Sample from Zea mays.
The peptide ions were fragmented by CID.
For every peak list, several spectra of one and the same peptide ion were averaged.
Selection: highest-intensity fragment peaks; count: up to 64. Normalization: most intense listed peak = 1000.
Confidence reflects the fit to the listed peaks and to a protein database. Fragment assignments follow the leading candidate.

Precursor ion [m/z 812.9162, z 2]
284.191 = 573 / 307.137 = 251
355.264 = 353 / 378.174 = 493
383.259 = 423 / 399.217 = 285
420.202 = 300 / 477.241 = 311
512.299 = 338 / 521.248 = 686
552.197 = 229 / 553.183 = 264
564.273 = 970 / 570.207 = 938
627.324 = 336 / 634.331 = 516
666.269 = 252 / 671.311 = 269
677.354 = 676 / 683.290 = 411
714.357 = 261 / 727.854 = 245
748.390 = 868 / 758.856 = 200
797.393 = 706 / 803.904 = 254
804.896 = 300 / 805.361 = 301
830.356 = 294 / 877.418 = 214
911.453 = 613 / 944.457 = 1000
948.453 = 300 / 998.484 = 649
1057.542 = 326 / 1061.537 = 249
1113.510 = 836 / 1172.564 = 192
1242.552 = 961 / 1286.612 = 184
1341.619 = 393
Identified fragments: y2 307.137, y3 378.174, y4 477.241, y5 564.273, y6 677.354, y7 748.390, y8 911.453, y9 998.484, y10 1113.510, y11 1242.552, y12 1341.619, y12²⁺ 671.311, y13²⁺ 727.854, b3 284.191, b4 383.259, b5 512.299, b6 627.324, b7 714.357, b8 877.418, b9 948.453, b10 1061.537, a4 355.264, precursor-H2O²⁺ 803.904, int GIVE 399.217
Proposed peptides: {"IGIVEDSYALSVAC[Carbamidomethyl]K": "99%"}
Modified residues: carbamidomethylation on C14
Chemical formula: C71H117N17O24S
Explained intensity: 61%
Stretches of unproven order: I1-G2, C14-K15